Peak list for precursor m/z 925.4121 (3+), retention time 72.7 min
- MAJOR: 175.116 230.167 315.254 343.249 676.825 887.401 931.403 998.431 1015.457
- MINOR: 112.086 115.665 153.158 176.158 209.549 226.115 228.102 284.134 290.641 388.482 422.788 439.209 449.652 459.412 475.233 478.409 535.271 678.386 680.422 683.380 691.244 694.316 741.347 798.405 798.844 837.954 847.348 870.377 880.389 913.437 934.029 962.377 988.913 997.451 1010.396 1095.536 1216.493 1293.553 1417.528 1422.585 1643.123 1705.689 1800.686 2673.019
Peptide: [TMT6plex]-LPQDDDRPADEYDQPWEWNR (0.99)
Modifications: a TMT 6/10/11-plex tag on the N-terminus; Explained intensity: 72%; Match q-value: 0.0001; Source protein: SH2 domain-containing adapter protein B (Shb, Q6PD21)
Peaks accounted for: 112.086 is imm(R-NH3), 175.116 is y1, 226.115 is int. PQ, 230.167 is tag ion, 284.134 is int. PW, 315.254 is a1, 343.249 is b1, 475.233 is y3, 535.271 is b7^2+, 676.825 is b10^2+, 683.380 is b4, 691.244 is int. PADEYD, 741.347 is b11^2+, 798.405 is b5, 870.377 is y6-NH3, 880.389 is b13^2+, 887.401 is y6, 913.437 is b6, 931.403 is y14^2+, 988.913 is y15^2+, 997.451 is y7-H2O, 998.431 is y7-NH3, 1015.457 is y7, 1216.493 is y19^2+, 1293.553 is y9, 1422.585 is y10, 1705.689 is y13

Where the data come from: The sample material stems from Mus musculus. Experimental condition: run type: fraction series; material: striatum; mixed conditions: vehicle + L-dopa and sitagliptin + L-dopa; fraction: fraction 01. Enzyme used for proteolysis: trypsin. The measurements used Orbitrap Exploris 240 as the mass spectrometer and HCD for fragmentation.